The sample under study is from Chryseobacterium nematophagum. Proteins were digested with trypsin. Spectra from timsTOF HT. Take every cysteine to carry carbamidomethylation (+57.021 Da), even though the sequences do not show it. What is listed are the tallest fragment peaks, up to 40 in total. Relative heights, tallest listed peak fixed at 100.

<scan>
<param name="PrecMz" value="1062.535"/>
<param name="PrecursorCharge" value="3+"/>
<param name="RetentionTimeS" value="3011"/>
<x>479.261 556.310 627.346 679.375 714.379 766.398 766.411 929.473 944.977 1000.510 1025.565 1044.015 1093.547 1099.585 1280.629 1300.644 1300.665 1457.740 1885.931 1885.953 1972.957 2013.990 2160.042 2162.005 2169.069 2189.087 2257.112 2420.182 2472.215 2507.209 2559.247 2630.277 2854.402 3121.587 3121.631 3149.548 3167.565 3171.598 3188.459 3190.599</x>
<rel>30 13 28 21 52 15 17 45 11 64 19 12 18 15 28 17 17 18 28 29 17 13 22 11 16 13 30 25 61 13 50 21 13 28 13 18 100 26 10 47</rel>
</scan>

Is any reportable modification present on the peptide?
Yes. On the peptide: oxidation on M11.

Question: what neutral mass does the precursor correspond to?
The neutral mass is 3184.583 Da, from (m/z − 1.00728) × 3.

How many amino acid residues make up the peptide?
Length: 30 residues.

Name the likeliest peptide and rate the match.
VNKDVASPTIM(ox)GLDSNNLSNVAYSSIFANK
Chance of being right: 99%
Alternative assignments: nothing close

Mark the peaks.
1000.510 = y(9); 2472.215 = y(23); 714.379 = b(7); 2559.247 = y(24); 929.473 = y(8); 479.261 = y(4); 2257.112 = b(22); 627.346 = b(6); 1885.931 = b(18); 2420.182 = b(23); 679.375 = y(6); 2630.277 = y(25); 1025.565 = b(10); 1093.547 = b(21)²⁺; 1457.740 = b(14); 1300.644 = y(12); 766.411 = y(7); 1972.957 = b(19); 2169.069 = b(21)-NH3; 1099.585 = y(10); 2013.990 = y(19); 2854.402 = b(27); 2507.209 = b(24); 556.310 = b(5); 1044.015 = b(20)²⁺

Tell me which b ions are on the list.
b5, b6, b7, b10, b14, b18, b19, b20, b21, b22, b23, b24 and b27.

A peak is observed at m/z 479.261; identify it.
m/z 479.261: y(4), the last 4 residues (FANK), charge 1+.

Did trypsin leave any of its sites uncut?
n = 1; after K3.

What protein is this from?
Dipeptidyl-peptidase (D1631_02790, A0A3M7TD27), residues 457 to 486; it is shared, with other genes numbering 1.